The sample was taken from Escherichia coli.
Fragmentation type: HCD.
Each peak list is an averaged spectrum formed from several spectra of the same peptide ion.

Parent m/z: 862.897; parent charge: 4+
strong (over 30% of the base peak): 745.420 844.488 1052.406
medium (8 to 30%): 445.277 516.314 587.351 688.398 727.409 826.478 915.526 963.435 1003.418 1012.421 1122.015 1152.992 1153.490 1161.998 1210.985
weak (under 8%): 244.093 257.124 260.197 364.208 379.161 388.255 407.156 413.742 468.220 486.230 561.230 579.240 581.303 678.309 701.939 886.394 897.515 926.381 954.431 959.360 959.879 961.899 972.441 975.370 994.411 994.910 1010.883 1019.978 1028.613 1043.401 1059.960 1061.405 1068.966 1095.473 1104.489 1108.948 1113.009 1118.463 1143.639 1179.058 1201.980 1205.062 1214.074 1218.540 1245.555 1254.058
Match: DAGYTAVIS[Phospho]HRSGET[Phospho]EDATIADLAVGTAAGQIK
Confidence in the match: very weak
Could also be: DAGYTAVISHRS[Phospho]GET[Phospho]EDATIADLAVGTAAGQIK - very weak; DAGYTAVIS[Phospho]HRS[Phospho]GETEDATIADLAVGTAAGQIK - very weak
Fragment assignments for the first candidate:
m/z 244.093: b3
m/z 257.124: internal-AGQ
m/z 260.197: y2
m/z 364.208: y8-H2O++
m/z 379.161: a4
m/z 388.255: y3
m/z 407.156: b4
m/z 413.742: y9-H2O++
m/z 445.277: y4
m/z 516.314: y5
m/z 561.230: b6-H2O
m/z 579.240: b6
m/z 587.351: y6
m/z 678.309: b7
m/z 688.398: y7
m/z 727.409: y8-H2O
m/z 745.420: y8
m/z 826.478: y9-H2O
m/z 844.488: y9
m/z 897.515: y10-H2O
m/z 915.526: y10
m/z 926.381: b17-H3PO4++
m/z 961.899: b18-H3PO4++
m/z 975.370: b17++
m/z 1010.883: b18++
m/z 1012.421: b19-H3PO4++
m/z 1028.613: y11
m/z 1052.406: b19-H2O++
m/z 1061.405: b19++
m/z 1068.966: b20-H3PO4++
m/z 1104.489: b21-H3PO4++
m/z 1108.948: b20-H2O++
m/z 1143.639: y12
m/z 1161.998: b22-H3PO4++
m/z 1201.980: b22-H2O++
m/z 1210.985: b22++
m/z 1218.540: b23-H3PO4++
m/z 1254.058: b24-H3PO4++